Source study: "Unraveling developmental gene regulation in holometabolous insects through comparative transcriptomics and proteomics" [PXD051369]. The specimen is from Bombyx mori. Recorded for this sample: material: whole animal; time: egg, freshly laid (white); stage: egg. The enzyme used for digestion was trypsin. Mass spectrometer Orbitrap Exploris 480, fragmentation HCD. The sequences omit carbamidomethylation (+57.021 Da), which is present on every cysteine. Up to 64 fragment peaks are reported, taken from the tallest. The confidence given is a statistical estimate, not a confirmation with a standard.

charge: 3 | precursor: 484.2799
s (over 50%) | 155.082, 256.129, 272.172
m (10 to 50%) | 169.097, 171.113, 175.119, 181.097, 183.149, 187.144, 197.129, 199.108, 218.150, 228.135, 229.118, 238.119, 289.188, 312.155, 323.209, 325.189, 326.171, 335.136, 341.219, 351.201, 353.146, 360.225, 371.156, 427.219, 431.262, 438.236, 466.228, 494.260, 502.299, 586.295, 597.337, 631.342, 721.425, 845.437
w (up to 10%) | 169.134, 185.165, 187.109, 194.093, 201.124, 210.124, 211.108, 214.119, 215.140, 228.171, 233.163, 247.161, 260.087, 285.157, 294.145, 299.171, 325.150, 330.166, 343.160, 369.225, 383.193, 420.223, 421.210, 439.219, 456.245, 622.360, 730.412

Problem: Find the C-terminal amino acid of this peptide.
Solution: Lysine, written K.

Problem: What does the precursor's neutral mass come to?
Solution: 1449.818 Da = 3 × (m/z − 1.00728).

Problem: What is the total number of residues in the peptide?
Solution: A total of 15 residues.

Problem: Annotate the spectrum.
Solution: 218.150 = y2; 289.188 = y3; 360.225 = y4; 431.262 = y5; 502.299 = y6; 631.342 = y7; 730.412 = y8; 845.437 = y9; 228.171 = b2; 247.161 = b5^2; 721.425 = b7; 201.124 = y2-NH3

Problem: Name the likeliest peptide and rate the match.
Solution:
1) VKPAPIDVEAAAAAK - high

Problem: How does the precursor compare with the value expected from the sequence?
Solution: The calculated m/z comes out at 484.2803, for an error of -0.9 ppm.